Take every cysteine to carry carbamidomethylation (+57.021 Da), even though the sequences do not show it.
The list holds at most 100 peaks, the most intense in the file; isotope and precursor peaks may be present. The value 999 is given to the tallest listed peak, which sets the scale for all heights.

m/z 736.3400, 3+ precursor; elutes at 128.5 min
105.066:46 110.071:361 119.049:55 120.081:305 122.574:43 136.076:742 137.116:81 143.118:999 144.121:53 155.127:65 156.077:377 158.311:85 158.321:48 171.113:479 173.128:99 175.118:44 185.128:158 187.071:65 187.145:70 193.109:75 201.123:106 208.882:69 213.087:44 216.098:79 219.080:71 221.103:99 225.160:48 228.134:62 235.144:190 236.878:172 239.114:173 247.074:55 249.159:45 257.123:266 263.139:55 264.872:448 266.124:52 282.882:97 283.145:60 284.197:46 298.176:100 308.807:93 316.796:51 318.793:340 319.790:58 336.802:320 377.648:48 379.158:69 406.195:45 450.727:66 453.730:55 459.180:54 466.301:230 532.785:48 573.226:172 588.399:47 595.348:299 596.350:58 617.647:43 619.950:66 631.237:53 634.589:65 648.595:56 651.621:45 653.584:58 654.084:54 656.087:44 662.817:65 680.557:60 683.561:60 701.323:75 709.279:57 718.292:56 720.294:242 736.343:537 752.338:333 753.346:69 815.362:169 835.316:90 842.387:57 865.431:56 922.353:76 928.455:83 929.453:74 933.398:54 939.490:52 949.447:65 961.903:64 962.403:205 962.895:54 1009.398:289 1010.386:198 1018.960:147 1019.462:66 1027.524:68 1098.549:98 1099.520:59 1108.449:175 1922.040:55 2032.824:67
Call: GILGYTEHQVVSSDFNSDTH isolated at M+1 [90%]
Share of listed intensity explained: 42% | Cleavages seen: 12 of 19 | From protein: Glyceraldehyde-3-phosphate dehydrogenase (GAPDH, P04406) | Location: 272-291 | Order not fixed by the main ion series: G1-I2, Y5-V10, S17-D18
Fragment assignments: 143.118 -> a2; 136.076 -> Y immonium; 171.113 -> b2; 156.077 -> y1; 110.071 -> H immonium; 120.081 -> F immonium; 1009.398 -> y9; 257.123 -> y2; 720.294 -> y6; 962.403 -> y17^2 13C; 1108.449 -> y10; 239.114 -> y2-H2O; 573.226 -> y5; 1098.549 -> b10; 835.316 -> y7; 922.353 -> y8; 961.903 -> y17^2; 228.134 -> internal QV; 459.180 -> y4; 933.398 -> y16^2; 144.121 -> a2 13C; 266.124 -> internal HQ; 284.197 -> b3

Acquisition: The material is from Homo sapiens. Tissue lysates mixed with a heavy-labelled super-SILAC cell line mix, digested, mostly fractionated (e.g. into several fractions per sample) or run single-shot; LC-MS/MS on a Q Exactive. Fragmentation was carried out by HCD.